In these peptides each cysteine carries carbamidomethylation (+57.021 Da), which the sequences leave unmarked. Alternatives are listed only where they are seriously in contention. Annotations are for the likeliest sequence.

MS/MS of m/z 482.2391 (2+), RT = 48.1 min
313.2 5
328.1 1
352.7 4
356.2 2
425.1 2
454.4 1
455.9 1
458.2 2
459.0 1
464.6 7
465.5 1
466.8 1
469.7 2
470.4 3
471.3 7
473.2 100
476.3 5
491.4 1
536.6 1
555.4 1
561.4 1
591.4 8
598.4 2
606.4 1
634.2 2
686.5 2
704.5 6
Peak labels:
473.2	p-H2O(2+)
591.4	y5
471.3	b4-NH3
704.5	y6
476.3	y4
313.2	y3
352.7	y6(2+)
470.4	b4-H2O
634.2	b5-NH3
356.2	b3-NH3
ID: QMLDYGTK[+8.0142]
Certainty: confident
Modified residues: a heavy SILAC label on K8
Monoisotopic mass: 962.4623 Da
Backbone bonds with an ion: 4 of 7
From protein: Succinate--CoA ligase [ADP-forming] subunit alpha (sucD, P66866)
Location: 27-34
Protein's organism: Staphylococcus aureus
Neutral mass: 962.464 Da
Order not shown by the fragments: Q1-M2, G6-K8

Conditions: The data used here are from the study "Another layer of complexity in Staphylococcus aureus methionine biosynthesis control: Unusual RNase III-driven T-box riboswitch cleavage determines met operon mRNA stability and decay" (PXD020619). The material is from Staphylococcus aureus subsp. aureus str. Newman. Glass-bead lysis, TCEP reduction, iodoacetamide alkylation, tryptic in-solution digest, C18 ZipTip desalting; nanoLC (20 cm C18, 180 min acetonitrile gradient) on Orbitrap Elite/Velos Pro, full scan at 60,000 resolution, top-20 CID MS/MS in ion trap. The protease used was trypsin. Fragmentation was done with CID. Fragment m/z values are accurate only to about 0.5.